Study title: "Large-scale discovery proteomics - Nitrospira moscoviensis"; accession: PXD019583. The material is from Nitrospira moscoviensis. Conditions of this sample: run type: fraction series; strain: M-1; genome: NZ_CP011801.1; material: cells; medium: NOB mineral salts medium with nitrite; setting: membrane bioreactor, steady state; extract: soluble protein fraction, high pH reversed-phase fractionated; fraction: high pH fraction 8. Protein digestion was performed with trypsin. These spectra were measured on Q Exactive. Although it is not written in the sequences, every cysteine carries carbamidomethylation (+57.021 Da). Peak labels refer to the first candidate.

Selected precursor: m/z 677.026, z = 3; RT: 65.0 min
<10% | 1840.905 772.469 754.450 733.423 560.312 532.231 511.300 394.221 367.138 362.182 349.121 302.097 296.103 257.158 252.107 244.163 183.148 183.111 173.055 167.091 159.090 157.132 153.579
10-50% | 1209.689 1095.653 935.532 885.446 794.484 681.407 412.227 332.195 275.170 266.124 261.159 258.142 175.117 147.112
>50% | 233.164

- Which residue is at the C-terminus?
  Lysine (K).

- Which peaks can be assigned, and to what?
  y_1 +K = 147.112; y_2 +Q = 275.170; y_3 +H = 412.227; y_4 +V = 511.300; y_6 +GL = 681.407; y_7 +L = 794.484; y_10 +TSL = 1095.653; y_11 +N = 1209.689; b_2 +FI = 261.159; b_3 +A = 332.195; y_2-H2O = 257.158; y_2-NH3 = 258.142; y_3-H2O = 394.221; a_2 = 233.164; internal-HN = 252.107; internal-HQ = 266.124

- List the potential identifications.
  1) FIAMYGHNTSLLGLVHQK: firm

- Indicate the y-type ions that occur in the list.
  y1, y2, y3, y4, y6, y7, y10 and y11.

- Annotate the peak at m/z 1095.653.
  The m/z 1095.653 peak is y_10, meaning the last 10 residues (TSLLGLVHQK), charge 1+.

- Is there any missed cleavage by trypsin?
  None present.